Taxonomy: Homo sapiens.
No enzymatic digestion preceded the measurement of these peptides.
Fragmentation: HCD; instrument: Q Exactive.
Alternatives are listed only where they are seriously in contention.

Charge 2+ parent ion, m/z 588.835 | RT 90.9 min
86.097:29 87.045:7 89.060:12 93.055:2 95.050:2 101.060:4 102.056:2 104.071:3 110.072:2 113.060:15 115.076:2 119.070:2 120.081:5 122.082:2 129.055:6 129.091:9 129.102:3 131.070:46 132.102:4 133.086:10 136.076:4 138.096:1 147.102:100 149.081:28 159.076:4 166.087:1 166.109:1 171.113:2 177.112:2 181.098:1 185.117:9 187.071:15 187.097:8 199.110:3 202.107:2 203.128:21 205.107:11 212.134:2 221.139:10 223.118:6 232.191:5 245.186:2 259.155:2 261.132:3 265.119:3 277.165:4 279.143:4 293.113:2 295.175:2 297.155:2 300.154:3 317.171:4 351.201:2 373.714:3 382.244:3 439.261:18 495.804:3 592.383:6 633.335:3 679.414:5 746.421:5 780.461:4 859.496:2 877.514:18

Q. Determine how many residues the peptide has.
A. 11 residues.

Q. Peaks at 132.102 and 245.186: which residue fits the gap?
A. Delta = 113.084; match: leucine or isoleucine (L/I) (residue mass 113.084).

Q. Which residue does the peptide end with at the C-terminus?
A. L/I (leucine or isoleucine).

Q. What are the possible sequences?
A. GELPTSPLHLL
Assignment confidence: secure

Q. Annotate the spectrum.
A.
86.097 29 immonium L/I
87.045 7 ?
89.060 12 ?
93.055 2 ?
95.050 2 ?
101.060 4 ?
102.056 2 immonium E
104.071 3 ?
110.072 2 immonium H
113.060 15 ?
115.076 2 ?
119.070 2 ?
120.081 5 ?
122.082 2 ?
129.055 6 ?
129.091 9 ?
129.102 3 ?
131.070 46 ?
132.102 4 y(1)
133.086 10 ?
136.076 4 ?
138.096 1 ?
147.102 100 ?
149.081 28 ?
159.076 4 a(2)
166.087 1 ?
166.109 1 ?
171.113 2 ?
177.112 2 ?
181.098 1 ?
185.117 9 ?
187.071 15 b(2)
187.097 8 ?
199.110 3 ?
202.107 2 ?
203.128 21 ?
205.107 11 ?
212.134 2 ?
221.139 10 ?
223.118 6 ?
232.191 5 ?
245.186 2 y(2)
259.155 2 ?
261.132 3 ?
265.119 3 ?
277.165 4 ?
279.143 4 ?
293.113 2 ?
295.175 2 ?
297.155 2 ?
300.154 3 b(3)
317.171 4 ?
351.201 2 ?
373.714 3 ?
382.244 3 y(3)
439.261 18 y(8)^2+
495.804 3 y(9)^2+
592.383 6 y(5)
633.335 3 int(PTSPLH)
679.414 5 y(6)
746.421 5 ?
780.461 4 y(7)
859.496 2 y(8)-18
877.514 18 y(8)